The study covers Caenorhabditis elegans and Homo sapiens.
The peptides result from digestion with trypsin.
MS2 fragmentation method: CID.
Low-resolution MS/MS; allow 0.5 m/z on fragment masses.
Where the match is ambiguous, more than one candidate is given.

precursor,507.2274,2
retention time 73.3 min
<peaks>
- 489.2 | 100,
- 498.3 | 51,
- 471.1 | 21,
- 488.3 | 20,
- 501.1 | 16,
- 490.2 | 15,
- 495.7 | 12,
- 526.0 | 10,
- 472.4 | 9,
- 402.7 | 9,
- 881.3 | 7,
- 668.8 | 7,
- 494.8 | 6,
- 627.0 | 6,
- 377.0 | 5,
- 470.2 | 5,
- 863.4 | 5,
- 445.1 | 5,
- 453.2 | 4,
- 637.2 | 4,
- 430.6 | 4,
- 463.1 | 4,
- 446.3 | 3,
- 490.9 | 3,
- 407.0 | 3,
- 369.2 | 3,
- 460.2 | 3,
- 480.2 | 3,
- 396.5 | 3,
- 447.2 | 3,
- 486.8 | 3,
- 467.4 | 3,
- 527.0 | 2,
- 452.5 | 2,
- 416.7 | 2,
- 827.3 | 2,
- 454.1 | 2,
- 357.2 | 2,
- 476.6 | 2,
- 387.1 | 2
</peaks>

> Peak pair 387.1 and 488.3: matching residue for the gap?
The gap comes to 101.2. The residue that fits is threonine (T), residue mass 101.0.

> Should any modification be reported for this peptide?
Yes. The peptide carries the following: methylthio (MMTS) blocking on C6.

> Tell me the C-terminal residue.
N (asparagine).

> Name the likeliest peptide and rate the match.
SVSLTC[Methylthio]MIN 99%

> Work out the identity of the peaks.
498.3 = parent-H2O^2, 488.3 = b(5), 526.0 = y(4), 881.3 = b(8), 627.0 = y(5), 377.0 = y(3), 470.2 = b(5)-H2O, 637.2 = b(6), 369.2 = b(4)-H2O, 460.2 = a(5), 527.0 = y(4) 13C, 827.3 = y(7), 387.1 = b(4)